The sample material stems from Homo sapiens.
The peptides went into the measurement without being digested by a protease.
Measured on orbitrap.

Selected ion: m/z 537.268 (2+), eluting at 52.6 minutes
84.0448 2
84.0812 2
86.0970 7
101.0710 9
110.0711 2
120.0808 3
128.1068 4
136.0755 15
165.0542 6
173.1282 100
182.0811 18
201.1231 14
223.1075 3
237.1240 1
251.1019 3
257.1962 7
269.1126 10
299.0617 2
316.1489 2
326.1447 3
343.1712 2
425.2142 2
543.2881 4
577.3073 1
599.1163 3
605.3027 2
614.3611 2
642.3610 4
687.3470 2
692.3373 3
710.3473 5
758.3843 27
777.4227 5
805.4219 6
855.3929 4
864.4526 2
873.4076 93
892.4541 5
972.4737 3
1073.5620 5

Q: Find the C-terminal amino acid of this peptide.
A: Residue: tyrosine (Y).

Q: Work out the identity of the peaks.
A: y1 = 182.0811, y2 = 269.1126, y5 = 687.3470, y6 = 758.3843, y7 = 873.4076, y8 = 972.4737, b2 = 201.1231, b3 = 316.1489, b5 = 543.2881, b6 = 642.3610, b7 = 805.4219, b8 = 892.4541, y2-18 = 251.1019, y7-18 = 855.3929, a2 = 173.1282, a6 = 614.3611, a7 = 777.4227, a8 = 864.4526, int(DAR) = 343.1712, immonium Y = 136.0755

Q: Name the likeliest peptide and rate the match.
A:
- TVDARVYSY	near certain

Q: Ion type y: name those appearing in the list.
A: y1, y2, y5, y6, y7 and y8.

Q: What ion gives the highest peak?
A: That's a2 at m/z 173.1282, in other words the first 2 residues (TV), charge 1+, minus CO.

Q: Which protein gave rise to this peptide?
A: ADP-sugar pyrophosphatase (NUDT5, Q9UKK9), residues 192 to 200.

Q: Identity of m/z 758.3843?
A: m/z 758.3843 is due to y6, that is, the last 6 residues (ARVYSY), charge 1+.